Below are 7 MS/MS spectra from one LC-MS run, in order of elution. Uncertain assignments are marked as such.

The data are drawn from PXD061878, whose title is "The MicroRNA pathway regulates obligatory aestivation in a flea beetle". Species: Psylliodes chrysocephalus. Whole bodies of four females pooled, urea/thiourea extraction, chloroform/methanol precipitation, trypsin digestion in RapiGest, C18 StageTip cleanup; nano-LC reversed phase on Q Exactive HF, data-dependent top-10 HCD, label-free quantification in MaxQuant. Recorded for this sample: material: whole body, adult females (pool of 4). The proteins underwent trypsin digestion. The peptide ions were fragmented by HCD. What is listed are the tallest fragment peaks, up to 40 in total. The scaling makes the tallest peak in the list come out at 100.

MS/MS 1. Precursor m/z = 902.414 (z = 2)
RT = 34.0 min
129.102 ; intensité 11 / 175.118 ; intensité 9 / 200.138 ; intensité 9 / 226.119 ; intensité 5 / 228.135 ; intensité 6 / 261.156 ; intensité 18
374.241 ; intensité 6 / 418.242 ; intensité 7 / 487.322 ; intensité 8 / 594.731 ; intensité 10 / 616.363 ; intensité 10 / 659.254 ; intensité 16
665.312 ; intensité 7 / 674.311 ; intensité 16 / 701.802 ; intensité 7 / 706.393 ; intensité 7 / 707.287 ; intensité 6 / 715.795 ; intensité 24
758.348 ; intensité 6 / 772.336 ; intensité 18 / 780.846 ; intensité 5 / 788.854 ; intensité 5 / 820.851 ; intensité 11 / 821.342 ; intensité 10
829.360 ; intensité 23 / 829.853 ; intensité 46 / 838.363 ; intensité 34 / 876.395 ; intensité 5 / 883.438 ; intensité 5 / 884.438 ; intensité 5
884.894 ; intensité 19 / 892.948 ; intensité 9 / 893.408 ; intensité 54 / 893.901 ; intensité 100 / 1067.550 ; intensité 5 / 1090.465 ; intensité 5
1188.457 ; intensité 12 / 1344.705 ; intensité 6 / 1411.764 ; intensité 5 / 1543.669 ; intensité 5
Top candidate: NLNDEIAHQDELINK, carrying a calcium ion in place of two protons (+37.947 Da) at an undetermined site
Confidence: 90%
Peak labels:
129.102 ; intensité 11 <y1-H2O> / 175.118 ; intensité 9 <?> / 200.138 ; intensité 9 <a2> / 226.119 ; intensité 5 <?> / 228.135 ; intensité 6 <b2> / 261.156 ; intensité 18 <y2>
374.241 ; intensité 6 <y3> / 418.242 ; intensité 7 <?> / 487.322 ; intensité 8 <y4> / 594.731 ; intensité 10 <b10^2+> / 616.363 ; intensité 10 <y5> / 659.254 ; intensité 16 <b11^2+>
665.312 ; intensité 7 <?> / 674.311 ; intensité 16 <?> / 701.802 ; intensité 7 <?> / 706.393 ; intensité 7 <?> / 707.287 ; intensité 6 <b12-NH3^2+> / 715.795 ; intensité 24 <b12^2+>
758.348 ; intensité 6 <?> / 772.336 ; intensité 18 <b13^2+> / 780.846 ; intensité 5 <?> / 788.854 ; intensité 5 <y13^2+> / 820.851 ; intensité 11 <b14-NH3^2+> / 821.342 ; intensité 10 <?>
829.360 ; intensité 23 <b14^2+> / 829.853 ; intensité 46 <?> / 838.363 ; intensité 34 <?> / 876.395 ; intensité 5 <?> / 883.438 ; intensité 5 <?> / 884.438 ; intensité 5 <?>
884.894 ; intensité 19 <?> / 892.948 ; intensité 9 <?> / 893.408 ; intensité 54 <p-H2O^2+> / 893.901 ; intensité 100 <p-NH3^2+> / 1067.550 ; intensité 5 <y9> / 1090.465 ; intensité 5 <?>
1188.457 ; intensité 12 <b10> / 1344.705 ; intensité 6 <?> / 1411.764 ; intensité 5 <?> / 1543.669 ; intensité 5 <b13>

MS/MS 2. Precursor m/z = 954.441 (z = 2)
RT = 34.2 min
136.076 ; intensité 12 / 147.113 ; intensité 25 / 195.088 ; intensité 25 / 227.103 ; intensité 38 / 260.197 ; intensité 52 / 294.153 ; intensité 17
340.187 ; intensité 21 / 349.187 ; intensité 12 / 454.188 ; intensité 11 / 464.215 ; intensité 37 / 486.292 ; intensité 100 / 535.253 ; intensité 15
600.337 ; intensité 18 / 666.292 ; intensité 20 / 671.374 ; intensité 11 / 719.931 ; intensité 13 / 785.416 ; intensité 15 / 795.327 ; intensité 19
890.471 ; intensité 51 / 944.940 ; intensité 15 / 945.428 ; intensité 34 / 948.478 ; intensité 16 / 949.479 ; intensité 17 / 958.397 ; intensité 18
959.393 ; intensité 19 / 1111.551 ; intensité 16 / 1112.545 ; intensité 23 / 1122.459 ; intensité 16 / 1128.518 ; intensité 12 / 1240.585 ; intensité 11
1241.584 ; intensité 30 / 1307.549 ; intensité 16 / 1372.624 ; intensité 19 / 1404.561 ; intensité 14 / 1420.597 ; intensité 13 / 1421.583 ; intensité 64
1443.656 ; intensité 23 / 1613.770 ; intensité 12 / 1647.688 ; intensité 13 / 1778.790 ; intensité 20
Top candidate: KGYDAMEYYNANPELK isolated at M+2
Confidence: 99%
Peak labels:
136.076 ; intensité 12 <imm Y> / 147.113 ; intensité 25 <y1> / 195.088 ; intensité 25 <?> / 227.103 ; intensité 38 <int. PE> / 260.197 ; intensité 52 <y2> / 294.153 ; intensité 17 <?>
340.187 ; intensité 21 <int. PEL> / 349.187 ; intensité 12 <b3> / 454.188 ; intensité 11 <?> / 464.215 ; intensité 37 <b4> / 486.292 ; intensité 100 <y4> / 535.253 ; intensité 15 <b5>
600.337 ; intensité 18 <y5> / 666.292 ; intensité 20 <b6> / 671.374 ; intensité 11 <y6> / 719.931 ; intensité 13 <?> / 785.416 ; intensité 15 <y7> / 795.327 ; intensité 19 <b7>
890.471 ; intensité 51 <?> / 944.940 ; intensité 15 <?> / 945.428 ; intensité 34 <?> / 948.478 ; intensité 16 <y8> / 949.479 ; intensité 17 <y8 iso1> / 958.397 ; intensité 18 <b8>
959.393 ; intensité 19 <b8 iso1> / 1111.551 ; intensité 16 <y9> / 1112.545 ; intensité 23 <y9 iso1> / 1122.459 ; intensité 16 <?> / 1128.518 ; intensité 12 <?> / 1240.585 ; intensité 11 <y10>
1241.584 ; intensité 30 <y10 iso1> / 1307.549 ; intensité 16 <?> / 1372.624 ; intensité 19 <?> / 1404.561 ; intensité 14 <?> / 1420.597 ; intensité 13 <b12> / 1421.583 ; intensité 64 <?>
1443.656 ; intensité 23 <?> / 1613.770 ; intensité 12 <?> / 1647.688 ; intensité 13 <?> / 1778.790 ; intensité 20 <?>

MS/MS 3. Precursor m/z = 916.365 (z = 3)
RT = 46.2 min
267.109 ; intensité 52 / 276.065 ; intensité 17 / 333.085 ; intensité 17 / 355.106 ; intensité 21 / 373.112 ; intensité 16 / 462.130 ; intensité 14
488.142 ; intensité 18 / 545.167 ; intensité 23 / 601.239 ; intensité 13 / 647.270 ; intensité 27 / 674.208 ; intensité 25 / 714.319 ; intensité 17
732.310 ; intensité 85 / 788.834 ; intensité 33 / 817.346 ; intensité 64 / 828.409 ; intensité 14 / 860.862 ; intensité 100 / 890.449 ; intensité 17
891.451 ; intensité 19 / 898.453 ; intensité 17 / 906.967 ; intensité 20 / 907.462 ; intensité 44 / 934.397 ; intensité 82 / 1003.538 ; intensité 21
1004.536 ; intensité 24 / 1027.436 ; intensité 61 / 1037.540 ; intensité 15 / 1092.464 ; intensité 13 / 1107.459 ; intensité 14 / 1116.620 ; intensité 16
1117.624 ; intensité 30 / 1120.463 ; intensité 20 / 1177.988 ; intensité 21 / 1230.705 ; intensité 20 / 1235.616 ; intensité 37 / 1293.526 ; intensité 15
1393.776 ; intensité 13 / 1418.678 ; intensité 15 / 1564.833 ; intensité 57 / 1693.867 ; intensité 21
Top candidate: ETC(cam)DGEWFSGPWGEC(cam)SKPC(cam)GGGER isolated at M+2
Confidence: 90%
Peak labels:
267.109 ; intensité 52 <?> / 276.065 ; intensité 17 <int. C(cam)D> / 333.085 ; intensité 17 <int. C(cam)DG> / 355.106 ; intensité 21 <?> / 373.112 ; intensité 16 <?> / 462.130 ; intensité 14 <int. C(cam)DGE>
488.142 ; intensité 18 <b4-H2O> / 545.167 ; intensité 23 <b5-H2O> / 601.239 ; intensité 13 <?> / 647.270 ; intensité 27 <y12^2+> / 674.208 ; intensité 25 <b6-H2O> / 714.319 ; intensité 17 <?>
732.310 ; intensité 85 <y7> / 788.834 ; intensité 33 <y14^2+> / 817.346 ; intensité 64 <y15^2+> / 828.409 ; intensité 14 <?> / 860.862 ; intensité 100 <y16^2+> / 890.449 ; intensité 17 <?>
891.451 ; intensité 19 <?> / 898.453 ; intensité 17 <?> / 906.967 ; intensité 20 <?> / 907.462 ; intensité 44 <?> / 934.397 ; intensité 82 <y17^2+> / 1003.538 ; intensité 21 <?>
1004.536 ; intensité 24 <?> / 1027.436 ; intensité 61 <y18^2+> / 1037.540 ; intensité 15 <?> / 1092.464 ; intensité 13 <?> / 1107.459 ; intensité 14 <y10> / 1116.620 ; intensité 16 <?>
1117.624 ; intensité 30 <?> / 1120.463 ; intensité 20 <y20^2+> / 1177.988 ; intensité 21 <y21^2+> / 1230.705 ; intensité 20 <?> / 1235.616 ; intensité 37 <?> / 1293.526 ; intensité 15 <y12>
1393.776 ; intensité 13 <?> / 1418.678 ; intensité 15 <?> / 1564.833 ; intensité 57 <?> / 1693.867 ; intensité 21 <?>

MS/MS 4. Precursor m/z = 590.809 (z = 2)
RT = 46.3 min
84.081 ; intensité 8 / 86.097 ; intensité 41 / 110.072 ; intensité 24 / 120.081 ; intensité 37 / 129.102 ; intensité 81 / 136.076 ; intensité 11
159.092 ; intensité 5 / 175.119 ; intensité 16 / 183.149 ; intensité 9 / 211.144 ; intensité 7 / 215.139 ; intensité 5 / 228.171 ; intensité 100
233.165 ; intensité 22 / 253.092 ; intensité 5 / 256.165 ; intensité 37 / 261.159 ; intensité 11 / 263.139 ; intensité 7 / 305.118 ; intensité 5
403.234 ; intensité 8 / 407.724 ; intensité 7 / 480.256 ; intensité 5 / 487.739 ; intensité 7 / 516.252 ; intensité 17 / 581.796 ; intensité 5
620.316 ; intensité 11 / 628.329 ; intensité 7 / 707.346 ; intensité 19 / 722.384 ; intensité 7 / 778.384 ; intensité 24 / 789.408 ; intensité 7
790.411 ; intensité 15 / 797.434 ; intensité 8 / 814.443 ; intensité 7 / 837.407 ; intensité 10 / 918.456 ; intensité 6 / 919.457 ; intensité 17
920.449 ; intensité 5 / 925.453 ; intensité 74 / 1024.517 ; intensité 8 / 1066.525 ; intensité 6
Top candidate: (cam)-VVFASGSPFGR
Confidence: 75%
Peak labels:
84.081 ; intensité 8 <?> / 86.097 ; intensité 41 <?> / 110.072 ; intensité 24 <?> / 120.081 ; intensité 37 <imm F> / 129.102 ; intensité 81 <a1> / 136.076 ; intensité 11 <?>
159.092 ; intensité 5 <?> / 175.119 ; intensité 16 <y1> / 183.149 ; intensité 9 <?> / 211.144 ; intensité 7 <?> / 215.139 ; intensité 5 <?> / 228.171 ; intensité 100 <a2>
233.165 ; intensité 22 <?> / 253.092 ; intensité 5 <?> / 256.165 ; intensité 37 <b2> / 261.159 ; intensité 11 <?> / 263.139 ; intensité 7 <?> / 305.118 ; intensité 5 <?>
403.234 ; intensité 8 <b3> / 407.724 ; intensité 7 <?> / 480.256 ; intensité 5 <?> / 487.739 ; intensité 7 <?> / 516.252 ; intensité 17 <?> / 581.796 ; intensité 5 <?>
620.316 ; intensité 11 <y6> / 628.329 ; intensité 7 <?> / 707.346 ; intensité 19 <y7> / 722.384 ; intensité 7 <?> / 778.384 ; intensité 24 <y8> / 789.408 ; intensité 7 <?>
790.411 ; intensité 15 <?> / 797.434 ; intensité 8 <?> / 814.443 ; intensité 7 <?> / 837.407 ; intensité 10 <?> / 918.456 ; intensité 6 <?> / 919.457 ; intensité 17 <?>
920.449 ; intensité 5 <?> / 925.453 ; intensité 74 <y9> / 1024.517 ; intensité 8 <y10> / 1066.525 ; intensité 6 <?>

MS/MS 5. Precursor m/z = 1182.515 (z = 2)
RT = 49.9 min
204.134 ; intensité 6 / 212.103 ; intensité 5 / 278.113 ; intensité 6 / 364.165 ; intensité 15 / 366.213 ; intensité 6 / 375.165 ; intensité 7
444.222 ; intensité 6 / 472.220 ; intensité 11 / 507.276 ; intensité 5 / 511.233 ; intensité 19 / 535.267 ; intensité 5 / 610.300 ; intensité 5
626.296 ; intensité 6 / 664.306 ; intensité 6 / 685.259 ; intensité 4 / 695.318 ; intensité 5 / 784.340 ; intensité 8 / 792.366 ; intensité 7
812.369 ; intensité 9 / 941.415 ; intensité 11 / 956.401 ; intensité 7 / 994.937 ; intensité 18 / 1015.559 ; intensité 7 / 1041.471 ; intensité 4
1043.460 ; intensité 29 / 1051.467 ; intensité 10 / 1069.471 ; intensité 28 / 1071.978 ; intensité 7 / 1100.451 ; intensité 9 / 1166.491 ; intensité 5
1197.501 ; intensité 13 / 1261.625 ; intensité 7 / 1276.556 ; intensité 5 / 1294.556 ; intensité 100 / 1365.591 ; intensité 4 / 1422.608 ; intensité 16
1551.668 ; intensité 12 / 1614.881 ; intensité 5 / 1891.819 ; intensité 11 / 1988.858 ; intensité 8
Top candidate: YGGPPPGWEGAPPGSGC(cam)EVFC(cam)GK isolated at M+1
Confidence: 99%
Peak labels:
204.134 ; intensité 6 <y2> / 212.103 ; intensité 5 <int. GGP> / 278.113 ; intensité 6 <b3> / 364.165 ; intensité 15 <y3> / 366.213 ; intensité 6 <?> / 375.165 ; intensité 7 <b4>
444.222 ; intensité 6 <a5> / 472.220 ; intensité 11 <b5> / 507.276 ; intensité 5 <?> / 511.233 ; intensité 19 <y4> / 535.267 ; intensité 5 <int. PPPGW> / 610.300 ; intensité 5 <y5>
626.296 ; intensité 6 <b7> / 664.306 ; intensité 6 <int. PPPGWE> / 685.259 ; intensité 4 <?> / 695.318 ; intensité 5 <?> / 784.340 ; intensité 8 <?> / 792.366 ; intensité 7 <?>
812.369 ; intensité 9 <b8> / 941.415 ; intensité 11 <b9> / 956.401 ; intensité 7 <y8> / 994.937 ; intensité 18 <y19^2+> / 1015.559 ; intensité 7 <?> / 1041.471 ; intensité 4 <?>
1043.460 ; intensité 29 <y20^2+> / 1051.467 ; intensité 10 <b11-H2O> / 1069.471 ; intensité 28 <b11> / 1071.978 ; intensité 7 <y21^2+> / 1100.451 ; intensité 9 <y10> / 1166.491 ; intensité 5 <?>
1197.501 ; intensité 13 <y11> / 1261.625 ; intensité 7 <?> / 1276.556 ; intensité 5 <y12-H2O> / 1294.556 ; intensité 100 <y12> / 1365.591 ; intensité 4 <y13> / 1422.608 ; intensité 16 <y14>
1551.668 ; intensité 12 <y15> / 1614.881 ; intensité 5 <?> / 1891.819 ; intensité 11 <y18> / 1988.858 ; intensité 8 <y19>

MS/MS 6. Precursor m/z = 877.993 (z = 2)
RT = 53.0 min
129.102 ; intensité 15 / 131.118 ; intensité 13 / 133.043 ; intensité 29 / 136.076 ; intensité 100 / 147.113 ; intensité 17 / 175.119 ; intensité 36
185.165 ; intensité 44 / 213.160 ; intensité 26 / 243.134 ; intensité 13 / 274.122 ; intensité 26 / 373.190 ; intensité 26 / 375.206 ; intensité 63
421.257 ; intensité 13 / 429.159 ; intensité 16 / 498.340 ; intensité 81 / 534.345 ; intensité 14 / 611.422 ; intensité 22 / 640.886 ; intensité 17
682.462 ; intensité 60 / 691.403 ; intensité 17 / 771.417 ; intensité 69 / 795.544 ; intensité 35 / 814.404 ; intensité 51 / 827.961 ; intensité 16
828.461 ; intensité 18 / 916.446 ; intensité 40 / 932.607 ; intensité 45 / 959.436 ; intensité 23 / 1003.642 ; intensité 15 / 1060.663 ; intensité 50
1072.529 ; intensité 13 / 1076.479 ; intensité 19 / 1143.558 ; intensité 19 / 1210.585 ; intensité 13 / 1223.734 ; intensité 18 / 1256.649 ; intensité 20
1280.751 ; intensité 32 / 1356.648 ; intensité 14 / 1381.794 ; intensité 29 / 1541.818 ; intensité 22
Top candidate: VIC(cam)TGYGAHIALPILR isolated at M+1
Confidence: 99%
Peak labels:
129.102 ; intensité 15 <?> / 131.118 ; intensité 13 <?> / 133.043 ; intensité 29 <imm C(cam)> / 136.076 ; intensité 100 <imm Y> / 147.113 ; intensité 17 <?> / 175.119 ; intensité 36 <y1>
185.165 ; intensité 44 <a2> / 213.160 ; intensité 26 <b2> / 243.134 ; intensité 13 <?> / 274.122 ; intensité 26 <int. IC(cam)> / 373.190 ; intensité 26 <b3> / 375.206 ; intensité 63 <?>
421.257 ; intensité 13 <?> / 429.159 ; intensité 16 <?> / 498.340 ; intensité 81 <y4> / 534.345 ; intensité 14 <?> / 611.422 ; intensité 22 <y5> / 640.886 ; intensité 17 <y12^2+>
682.462 ; intensité 60 <y6> / 691.403 ; intensité 17 <y13^2+> / 771.417 ; intensité 69 <y14^2+> / 795.544 ; intensité 35 <y7> / 814.404 ; intensité 51 <?> / 827.961 ; intensité 16 <y15^2+>
828.461 ; intensité 18 <y15^2+ iso1> / 916.446 ; intensité 40 <?> / 932.607 ; intensité 45 <y8> / 959.436 ; intensité 23 <b9> / 1003.642 ; intensité 15 <y9> / 1060.663 ; intensité 50 <y10>
1072.529 ; intensité 13 <b10> / 1076.479 ; intensité 19 <?> / 1143.558 ; intensité 19 <b11> / 1210.585 ; intensité 13 <?> / 1223.734 ; intensité 18 <y11> / 1256.649 ; intensité 20 <b12>
1280.751 ; intensité 32 <y12> / 1356.648 ; intensité 14 <?> / 1381.794 ; intensité 29 <y13> / 1541.818 ; intensité 22 <y14>

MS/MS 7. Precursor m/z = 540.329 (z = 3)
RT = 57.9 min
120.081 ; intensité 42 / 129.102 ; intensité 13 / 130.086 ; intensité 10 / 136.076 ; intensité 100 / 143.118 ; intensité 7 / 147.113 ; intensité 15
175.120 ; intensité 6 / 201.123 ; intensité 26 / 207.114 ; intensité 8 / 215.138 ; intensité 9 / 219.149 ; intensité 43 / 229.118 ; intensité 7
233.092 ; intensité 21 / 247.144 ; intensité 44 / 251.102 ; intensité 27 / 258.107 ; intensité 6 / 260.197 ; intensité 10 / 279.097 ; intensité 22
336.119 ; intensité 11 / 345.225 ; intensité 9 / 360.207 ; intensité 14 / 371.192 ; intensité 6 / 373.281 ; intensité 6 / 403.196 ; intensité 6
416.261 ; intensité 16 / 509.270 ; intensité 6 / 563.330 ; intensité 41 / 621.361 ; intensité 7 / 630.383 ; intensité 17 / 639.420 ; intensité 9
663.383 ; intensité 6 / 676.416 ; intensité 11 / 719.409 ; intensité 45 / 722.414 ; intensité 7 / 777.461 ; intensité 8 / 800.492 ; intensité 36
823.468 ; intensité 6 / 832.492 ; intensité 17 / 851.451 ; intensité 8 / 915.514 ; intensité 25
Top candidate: KNIALVTTTIFALGR isolated at M+1
Confidence: 99%
Peak labels:
120.081 ; intensité 42 <imm F> / 129.102 ; intensité 13 <?> / 130.086 ; intensité 10 <?> / 136.076 ; intensité 100 <?> / 143.118 ; intensité 7 <?> / 147.113 ; intensité 15 <?>
175.120 ; intensité 6 <y1> / 201.123 ; intensité 26 <?> / 207.114 ; intensité 8 <?> / 215.138 ; intensité 9 <?> / 219.149 ; intensité 43 <?> / 229.118 ; intensité 7 <?>
233.092 ; intensité 21 <?> / 247.144 ; intensité 44 <?> / 251.102 ; intensité 27 <?> / 258.107 ; intensité 6 <?> / 260.197 ; intensité 10 <?> / 279.097 ; intensité 22 <?>
336.119 ; intensité 11 <?> / 345.225 ; intensité 9 <y3> / 360.207 ; intensité 14 <?> / 371.192 ; intensité 6 <?> / 373.281 ; intensité 6 <?> / 403.196 ; intensité 6 <?>
416.261 ; intensité 16 <y4> / 509.270 ; intensité 6 <?> / 563.330 ; intensité 41 <y5> / 621.361 ; intensité 7 <?> / 630.383 ; intensité 17 <?> / 639.420 ; intensité 9 <b6>
663.383 ; intensité 6 <?> / 676.416 ; intensité 11 <y6> / 719.409 ; intensité 45 <?> / 722.414 ; intensité 7 <?> / 777.461 ; intensité 8 <y7> / 800.492 ; intensité 36 <?>
823.468 ; intensité 6 <?> / 832.492 ; intensité 17 <?> / 851.451 ; intensité 8 <?> / 915.514 ; intensité 25 <?>